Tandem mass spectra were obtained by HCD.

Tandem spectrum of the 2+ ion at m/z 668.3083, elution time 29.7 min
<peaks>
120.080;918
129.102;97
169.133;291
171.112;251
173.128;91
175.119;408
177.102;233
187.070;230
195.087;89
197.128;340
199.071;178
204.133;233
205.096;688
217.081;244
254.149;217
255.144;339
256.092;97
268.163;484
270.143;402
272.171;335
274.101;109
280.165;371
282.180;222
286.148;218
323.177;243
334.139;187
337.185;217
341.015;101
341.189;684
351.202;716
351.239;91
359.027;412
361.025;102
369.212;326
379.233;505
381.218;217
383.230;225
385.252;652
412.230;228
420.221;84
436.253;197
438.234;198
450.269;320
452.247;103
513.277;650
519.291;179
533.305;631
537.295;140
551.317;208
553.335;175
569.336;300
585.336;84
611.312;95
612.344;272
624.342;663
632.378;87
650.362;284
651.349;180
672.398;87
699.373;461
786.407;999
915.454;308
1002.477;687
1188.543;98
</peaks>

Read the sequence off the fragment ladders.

Charge 2+ and m/z 668.3083 put the neutral mass of the precursor at 1334.602 Da.

y ions in order from the C-terminus, measured from water plus a proton (19.018):
y2 204.133: +185.115 = a gap that may be G + K (this step gives no order)
y3 341.189: +137.056 = H
y4 412.230: +71.041 = A
y5 513.277: +101.047 = T
y6 612.344: +99.067 = V
y7 699.373: +87.029 = S
y8 786.407: +87.034 = S
y9 915.454: +129.047 = E
y10 1002.477: +87.023 = S
y(n) 1188.543: +186.066 = a gap that may be W, or A + D, or E + G (this step gives no order)
Remainder from the last y ion to MH+: 147.07 = F

b series (read from the N-terminus; start 1.007, a proton):
b2 205.096: +204.089 = a gap that may be F + G (this step gives no order)
b3 334.139: +129.043 = E

b 205.096 plus y 1188.543 differs from the neutral mass plus two protons by 57.02 = G

The steps fix FGESESSVTAH[185.115], where a mass stands for residues that they leave open.

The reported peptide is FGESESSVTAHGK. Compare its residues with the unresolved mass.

185.115: GK, 185.116 by calculation
The peptide's calculated mass is 1334.610 Da.

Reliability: confident, 99%
Peak labels: imm(F) 120.080 | y1-H2O+ 129.102 | a2+ 177.102 | y2+ 204.133 | b2+ 205.096 | GES-H2O internal 256.092 | GES internal 274.101 | b3+ 334.139 | y3+ 341.189 | y4+ 412.230 | y5+ 513.277 | y6+ 612.344 | y7+ 699.373 | y8+ 786.407 | y9+ 915.454 | y10+ 1002.477 | y12+ 1188.543